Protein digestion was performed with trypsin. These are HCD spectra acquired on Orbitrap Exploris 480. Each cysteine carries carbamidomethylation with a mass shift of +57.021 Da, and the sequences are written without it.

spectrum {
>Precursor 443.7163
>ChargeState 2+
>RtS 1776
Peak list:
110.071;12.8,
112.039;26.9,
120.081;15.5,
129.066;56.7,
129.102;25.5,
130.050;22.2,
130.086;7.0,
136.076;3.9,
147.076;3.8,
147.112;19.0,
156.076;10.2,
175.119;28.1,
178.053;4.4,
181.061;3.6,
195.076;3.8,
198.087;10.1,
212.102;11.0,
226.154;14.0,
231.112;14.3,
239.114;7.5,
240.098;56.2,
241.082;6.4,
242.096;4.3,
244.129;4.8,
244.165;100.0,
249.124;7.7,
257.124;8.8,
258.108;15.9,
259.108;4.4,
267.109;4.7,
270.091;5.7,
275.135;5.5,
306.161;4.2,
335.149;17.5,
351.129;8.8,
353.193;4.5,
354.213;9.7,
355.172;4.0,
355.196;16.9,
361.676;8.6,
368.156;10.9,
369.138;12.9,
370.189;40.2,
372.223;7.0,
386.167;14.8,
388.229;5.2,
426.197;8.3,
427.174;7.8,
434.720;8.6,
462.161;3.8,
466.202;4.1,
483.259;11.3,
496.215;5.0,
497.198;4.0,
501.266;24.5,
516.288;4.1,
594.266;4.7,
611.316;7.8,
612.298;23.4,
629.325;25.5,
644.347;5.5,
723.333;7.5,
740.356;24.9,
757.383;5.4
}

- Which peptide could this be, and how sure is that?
  1. (+42.01)-SQQEQPK | secure

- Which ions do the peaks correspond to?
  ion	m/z
y1	147.112
y2	244.165
y3	372.223
y4	501.266
y5	629.325
y6	757.383
b1	130.050
b2	258.108
b3	386.167
y1-H2O	129.102
y1-NH3	130.086
y2-H2O	226.154
y3-H2O	354.213
y3-NH3	355.196
y4-H2O	483.259
y5-H2O	611.316
y5-NH3	612.298
y5-H2O²⁺	306.161
y6-NH3	740.356
y6-H2O²⁺	370.189
b2-H2O	240.098
b2-NH3	241.082
b3-H2O	368.156
b3-NH3	369.138
b4-H2O	497.198
internal QQ	257.124

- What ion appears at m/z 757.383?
  The ion observed at m/z 757.383 is y6. It represents the last 6 residues (QQEQPK), charge 1+.

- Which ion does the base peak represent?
  Peak at m/z 244.165, assigned y2: the last 2 residues (PK), charge 1+.

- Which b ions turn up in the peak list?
  b1, b2 and b3.

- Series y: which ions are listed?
  y1, y2, y3, y4, y5 and y6.